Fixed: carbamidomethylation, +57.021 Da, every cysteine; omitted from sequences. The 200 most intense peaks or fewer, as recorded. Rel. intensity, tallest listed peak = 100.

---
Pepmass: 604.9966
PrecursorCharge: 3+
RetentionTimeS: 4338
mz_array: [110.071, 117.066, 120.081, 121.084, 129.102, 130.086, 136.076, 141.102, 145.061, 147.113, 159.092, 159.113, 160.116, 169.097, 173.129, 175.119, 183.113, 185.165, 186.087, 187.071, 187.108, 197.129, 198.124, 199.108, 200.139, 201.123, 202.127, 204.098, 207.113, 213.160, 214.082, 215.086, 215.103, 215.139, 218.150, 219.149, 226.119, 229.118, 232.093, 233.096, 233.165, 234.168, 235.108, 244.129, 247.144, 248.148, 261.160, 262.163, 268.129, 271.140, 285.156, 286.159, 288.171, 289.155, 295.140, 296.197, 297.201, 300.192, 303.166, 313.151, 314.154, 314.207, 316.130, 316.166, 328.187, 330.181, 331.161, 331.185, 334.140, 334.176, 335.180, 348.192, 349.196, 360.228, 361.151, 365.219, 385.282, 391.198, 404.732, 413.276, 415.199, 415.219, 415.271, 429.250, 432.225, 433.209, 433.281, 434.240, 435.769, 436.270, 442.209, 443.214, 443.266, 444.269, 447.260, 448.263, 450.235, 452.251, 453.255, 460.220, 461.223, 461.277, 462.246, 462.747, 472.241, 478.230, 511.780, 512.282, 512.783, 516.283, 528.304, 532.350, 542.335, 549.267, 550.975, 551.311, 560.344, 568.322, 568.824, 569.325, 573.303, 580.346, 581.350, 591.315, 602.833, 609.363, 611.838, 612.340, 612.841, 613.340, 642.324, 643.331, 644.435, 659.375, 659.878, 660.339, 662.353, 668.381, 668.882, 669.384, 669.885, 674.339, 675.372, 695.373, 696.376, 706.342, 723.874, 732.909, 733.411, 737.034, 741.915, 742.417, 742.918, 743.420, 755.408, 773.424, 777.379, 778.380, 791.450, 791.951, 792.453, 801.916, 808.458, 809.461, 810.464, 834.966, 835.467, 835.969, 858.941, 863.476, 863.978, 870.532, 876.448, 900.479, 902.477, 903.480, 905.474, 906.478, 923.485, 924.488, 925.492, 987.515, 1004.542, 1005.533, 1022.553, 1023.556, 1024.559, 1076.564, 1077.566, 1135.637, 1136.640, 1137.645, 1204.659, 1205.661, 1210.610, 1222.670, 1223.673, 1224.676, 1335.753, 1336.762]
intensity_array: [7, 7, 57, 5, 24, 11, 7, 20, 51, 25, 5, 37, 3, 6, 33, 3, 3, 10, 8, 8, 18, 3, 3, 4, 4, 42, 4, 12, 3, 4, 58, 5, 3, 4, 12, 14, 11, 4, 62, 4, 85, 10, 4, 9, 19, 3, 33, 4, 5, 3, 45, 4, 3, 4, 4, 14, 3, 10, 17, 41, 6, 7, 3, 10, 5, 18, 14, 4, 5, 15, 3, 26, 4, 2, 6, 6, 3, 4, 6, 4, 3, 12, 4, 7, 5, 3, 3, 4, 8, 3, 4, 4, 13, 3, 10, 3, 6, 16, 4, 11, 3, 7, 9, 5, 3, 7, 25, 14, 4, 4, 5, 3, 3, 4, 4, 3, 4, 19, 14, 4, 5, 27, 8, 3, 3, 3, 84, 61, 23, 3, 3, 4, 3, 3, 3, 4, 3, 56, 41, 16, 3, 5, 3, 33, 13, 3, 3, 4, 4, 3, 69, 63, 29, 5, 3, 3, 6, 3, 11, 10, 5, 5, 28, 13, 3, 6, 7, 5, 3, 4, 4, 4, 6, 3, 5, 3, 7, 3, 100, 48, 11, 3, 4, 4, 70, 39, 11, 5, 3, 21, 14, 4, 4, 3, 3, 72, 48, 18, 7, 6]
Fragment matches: 147.113: y1 | 218.150: y2 | 365.219: y3 | 183.113: y3^2 | 452.251: y4 | 580.346: y5 | 695.373: y6 | 348.192: y6^2 | 808.458: y7 | 404.732: y7^2 | 923.485: y8 | 462.246: y8^2 | 1022.553: y9 | 511.780: y9^2 | 1135.637: y10 | 568.322: y10^2 | 1222.670: y11 | 611.838: y11^2 | 1335.753: y12 | 668.381: y12^2 | 741.915: y13^2 | 791.450: y14^2 | 834.966: y15^2 | 863.476: y16^2 | 145.061: b2 | 232.093: b3 | 331.161: b4 | 478.230: b5 | 591.315: b6 | 1005.533: b10 | 129.102: y1-18 | 130.086: y1-17 | 200.139: y2-18 | 201.123: y2-17 | 434.240: y4-18 | 905.474: y8-18 | 1004.542: y9-18 | 1204.659: y11-18 | 602.833: y11-18^2 | 659.375: y12-18^2 | 732.909: y13-18^2 | 214.082: b3-18 | 313.151: b4-18 | 460.220: b5-18 | 573.303: b6-18 | 660.339: b7-18 | 773.424: b8-18 | 987.515: b10-18 | 117.066: a2 | 204.098: a3 | 303.166: a4 | 450.235: a5 | 159.113: int SV-28 | 169.097: int SV-18 | 185.165: int LV-28 | 187.108: int SV | 207.113: int SF-28 | 213.160: int LV | 215.103: int VD | 219.149: int VF-28 | 229.118: int DI | 233.165: int FI-28 | 235.108: int SF | 244.129: int DK | 247.144: int VF | 261.160: int FI | 296.197: int ISL-18 | 300.192: int SLV | 314.207: int ISL | 316.166: int SVF-18 | 328.187: int LVD | 334.176: int SVF | 360.228: int VFI | 391.198: int GSVF | 413.276: int ISLV | 415.219: int SLVD | 443.214: int VDID | 447.260: int SVFI | 461.277: int FISL | 472.241: int DIDK | 120.081: imm(F) | 121.084: imm(F)+i | 160.116: int SV-28+i | 202.127: y2-17+i | 215.086: b3-18+i | 233.096: b3+i | 234.168: int FI-28+i | 248.148: int VF+i | 262.163: int FI+i | 297.201: int ISL-18+i | 314.154: b4-18+i | 335.180: int SVF+i | 448.263: int SVFI+i | 453.255: y4+i | 461.223: b5-18+i | 462.747: y8^2+i | 512.282: y9^2+i | 512.783: y9^2+2i | 568.824: y10^2+i | 569.325: y10^2+2i | 581.350: y5+i | 612.340: y11^2+i | 612.841: y11^2+2i | 613.340: y11^2+3i | 659.878: y12-18^2+i | 668.882: y12^2+i | 669.384: y12^2+2i | 669.885: y12^2+3i | 696.376: y6+i | 733.411: y13-18^2+i | 742.417: y13^2+i | 742.918: y13^2+2i | 743.420: y13^2+3i | 791.951: y14^2+i | 792.453: y14^2+2i | 809.461: y7+i | 810.464: y7+2i | 835.467: y15^2+i | 835.969: y15^2+2i | 863.978: y16^2+i | 906.478: y8-18+i | 924.488: y8+i | 925.492: y8+2i | 1023.556: y9+i | 1024.559: y9+2i | 1136.640: y10+i | 1137.645: y10+2i | 1205.661: y11-18+i | 1223.673: y11+i | 1224.676: y11+2i | 1336.762: y12+i
Candidate peptides:
1. SGSVFISLVDIDKSFAK | 0.99
Modified residues: none
Theoretical neutral mass: 1811.9669 Da
Mass error: +0.6 ppm
Matched intensity: 85%
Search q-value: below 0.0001
From protein: Carbamoyl phosphate synthase large chain (carB, A0AA86E1A4)
Organism: Sulfurospirillum multivorans
Observed mass: 1811.968 Da
Order not shown by the fragments: none

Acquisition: The study covers Sulfurospirillum multivorans and Sulfurospirillum cavolei NBRC 109482. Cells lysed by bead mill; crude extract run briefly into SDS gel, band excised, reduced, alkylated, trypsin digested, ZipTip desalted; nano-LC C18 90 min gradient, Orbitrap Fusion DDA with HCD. Recorded for this sample: material: cells; extract: crude extract, short SDS gel cleanup. Digestion: trypsin. Spectra were recorded on Orbitrap Fusion using HCD fragmentation.